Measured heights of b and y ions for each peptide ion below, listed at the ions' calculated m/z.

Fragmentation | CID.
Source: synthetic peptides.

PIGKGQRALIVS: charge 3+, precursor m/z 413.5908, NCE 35
205.118, 5 <y2> | 211.144, 2 <b2> | 369.224, 39 <b7²⁺> |
396.261, 2 <b4> | 404.743, 3 <b8²⁺> | 461.285, 6 <b9²⁺> |
514.814, 10 <y10²⁺> | 517.827, 54 <b10²⁺> | 567.361, 100 <b11²⁺> |
571.356, 5 <y11²⁺>

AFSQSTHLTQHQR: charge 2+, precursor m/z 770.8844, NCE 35
219.113, 1 <b2> | 303.178, 11 <y2> | 306.145, 2 <b3> |
434.203, 2 <b4> | 440.236, 33 <y3> | 460.246, 4 <y7²⁺> |
510.770, 4 <y8²⁺> | 521.235, 2 <b5> | 551.270, 4 <b10²⁺> |
554.286, 11 <y9²⁺> | 568.295, 38 <y4> | 618.316, 10 <y10²⁺> |
619.799, 4 <b11²⁺> | 622.283, 4 <b6> | 661.832, 67 <y11²⁺> |
669.343, 100 <y5> | 683.829, 6 <b12²⁺> | 735.366, 17 <y12²⁺> |
759.342, 20 <b7> | 782.427, 52 <y6> | 872.426, 47 <b8> |
919.486, 74 <y7> | 973.474, 17 <b9> | 1020.533, 34 <y8> |
1101.532, 20 <b10> | 1107.565, 42 <y9> | 1235.624, 5 <y10> |
1238.591, 16 <b11> | 1322.656, 6 <y11> | 1366.650, 15 <b12>

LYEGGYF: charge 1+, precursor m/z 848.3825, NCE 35
277.155, 4 <b2> | 329.150, 5 <y2> | 386.171, 1 <y3> |
406.197, 5 <b3> | 443.193, 12 <y4> | 463.219, 4 <b4> |
520.240, 19 <b5> | 572.235, 24 <y5> | 683.304, 100 <b6> |
735.298, 4 <y6>

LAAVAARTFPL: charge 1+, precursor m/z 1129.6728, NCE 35
426.271, 2 <b5> | 497.308, 3 <b6> | 633.372, 3 <y5> |
653.409, 20 <b7> | 704.409, 3 <y6> | 754.457, 9 <b8> |
775.446, 3 <y7> | 874.515, 4 <y8> | 901.525, 19 <b9> |
945.552, 3 <y9> | 998.578, 6 <b10> | 1016.589, 100 <y10>

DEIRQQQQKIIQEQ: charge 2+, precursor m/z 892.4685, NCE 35
276.119, 4 <y2> | 404.178, 12 <y3> | 449.723, 1 <b7²⁺> |
513.752, 1 <b8²⁺> | 514.262, 12 <b4> | 517.262, 14 <y4> |
577.799, 3 <b9²⁺> | 630.346, 8 <y5> | 634.341, 31 <b10²⁺> |
642.321, 13 <b5> | 690.883, 14 <b11²⁺> | 713.892, 6 <y11²⁺> |
754.913, 24 <b12²⁺> | 758.441, 19 <y6> | 770.379, 100 <b6> |
819.434, 52 <b13²⁺> | 834.955, 62 <y13²⁺> | 898.438, 22 <b7> |
1014.558, 5 <y8> | 1026.496, 64 <b8> | 1154.591, 53 <b9> |
1267.675, 91 <b10> | 1270.675, 3 <y10> | 1380.759, 83 <b11> |
1426.776, 2 <y11> | 1508.818, 4 <b12> | 1637.861, 1 <b13>

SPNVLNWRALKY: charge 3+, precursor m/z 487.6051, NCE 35
182.081, 6 <y1> | 185.092, 15 <b2> | 212.134, 2 <y3²⁺> |
299.135, 6 <b3> | 310.176, 4 <y2> | 325.703, 4 <y5²⁺> |
398.203, 19 <b4> | 418.742, 6 <y6²⁺> | 423.260, 6 <y3> |
475.764, 48 <y7²⁺> | 494.297, 4 <y4> | 511.287, 4 <b5> |
519.778, 2 <b9²⁺> | 532.306, 98 <y8²⁺> | 576.320, 6 <b10²⁺> |
581.840, 52 <y9²⁺> | 625.330, 6 <b6> | 638.862, 100 <y10²⁺> |
640.367, 17 <b11²⁺> | 650.398, 6 <y5> | 687.388, 17 <y11²⁺> |
950.521, 2 <y7> | 967.511, 4 <b8> | 1151.632, 4 <b10>

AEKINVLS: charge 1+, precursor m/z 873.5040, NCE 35
329.182, 2 <b3> | 442.266, 12 <b4> | 545.329, 2 <y5> |
556.309, 7 <b5> | 655.377, 58 <b6> | 673.424, 8 <y6> |
768.461, 100 <b7> | 802.467, 3 <y7>

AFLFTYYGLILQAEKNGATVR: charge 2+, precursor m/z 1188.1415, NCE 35
375.235, 4 <y3> | 446.272, 2 <y4> | 479.265, 1 <b4> |
503.294, 16 <y5> | 537.289, 1 <y10²⁺> | 580.313, 8 <b5> |
617.337, 17 <y6> | 706.915, 2 <y13²⁺> | 735.425, 3 <y14²⁺> |
743.376, 6 <b6> | 745.432, 43 <y7> | 816.957, 12 <y15²⁺> |
874.474, 31 <y8> | 898.489, 20 <y16²⁺> | 906.440, 7 <b7> |
945.511, 68 <y9> | 949.013, 12 <y17²⁺> | 963.461, 7 <b8> |
965.509, 1 <b17²⁺> | 1001.028, 1 <b18²⁺> | 1022.547, 28 <y18²⁺> |
1051.552, 2 <b19²⁺> | 1073.570, 63 <y10> | 1076.545, 23 <b9> |
1079.089, 9 <y19²⁺> | 1152.623, 13 <y20²⁺> | 1189.629, 1 <b10> |
1299.738, 73 <y12> | 1302.713, 8 <b11> | 1412.822, 26 <y13> |
1430.772, 3 <b12> | 1469.844, 100 <y14> | 1501.809, 7 <b13> |
1630.852, 4 <b14> | 1632.907, 54 <y15> | 1758.947, 2 <b15> |
1795.970, 16 <y16> | 1872.990, 4 <b16> | 1897.018, 10 <y17>

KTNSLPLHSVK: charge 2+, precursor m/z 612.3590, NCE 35
230.150, 3 <b2> | 246.181, 4 <y2> | 333.213, 14 <y3> |
340.708, 1 <y6²⁺> | 344.193, 3 <b3> | 431.225, 3 <b4> |
440.766, 2 <y8²⁺> | 446.256, 11 <b8²⁺> | 470.272, 10 <y4> |
489.772, 21 <b9²⁺> | 497.788, 5 <y9²⁺> | 539.306, 41 <b10²⁺> |
544.309, 24 <b5> | 548.311, 78 <y10²⁺> | 583.356, 5 <y5> |
680.409, 100 <y6> | 754.446, 13 <b7> | 793.493, 16 <y7> |
880.525, 19 <y8> | 891.505, 20 <b8> | 978.537, 12 <b9> |
994.568, 31 <y9> | 1077.605, 22 <b10> | 1095.616, 45 <y10>